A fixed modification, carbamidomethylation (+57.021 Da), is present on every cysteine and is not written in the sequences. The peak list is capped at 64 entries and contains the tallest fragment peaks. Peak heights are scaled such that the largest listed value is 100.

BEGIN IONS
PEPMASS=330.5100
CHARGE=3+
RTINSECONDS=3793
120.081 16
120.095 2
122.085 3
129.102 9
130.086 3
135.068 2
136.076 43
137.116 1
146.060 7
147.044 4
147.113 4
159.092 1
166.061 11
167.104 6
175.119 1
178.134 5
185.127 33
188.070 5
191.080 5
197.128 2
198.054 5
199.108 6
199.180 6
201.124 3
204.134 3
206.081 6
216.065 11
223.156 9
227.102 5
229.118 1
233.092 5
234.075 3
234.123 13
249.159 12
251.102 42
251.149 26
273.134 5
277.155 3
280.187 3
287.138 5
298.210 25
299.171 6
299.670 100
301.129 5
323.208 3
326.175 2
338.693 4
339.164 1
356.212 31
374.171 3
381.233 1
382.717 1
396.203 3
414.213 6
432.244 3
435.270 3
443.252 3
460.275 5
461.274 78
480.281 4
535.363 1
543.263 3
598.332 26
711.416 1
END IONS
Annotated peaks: 136.076 [immonium Y], 175.119 [y1], 251.102 [a2], 251.149 [int(LH)], 299.670 [y5++], 356.212 [y6++], 461.274 [y4], 598.332 [y5], 711.416 [y6]
Putative peptide: DYLHKTGR - very likely
Monoisotopic mass: 988.5090 Da | Mass error: -0.9 ppm | Share of listed intensity explained: 53% | Organism: Homo sapiens | Observed mass: 988.508 Da

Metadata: Organism of origin: Homo sapiens. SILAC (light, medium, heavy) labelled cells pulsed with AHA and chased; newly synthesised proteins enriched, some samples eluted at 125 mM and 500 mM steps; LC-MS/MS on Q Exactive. Recorded for this sample: material: cells. The digesting enzyme was trypsin. Fragmentation by HCD.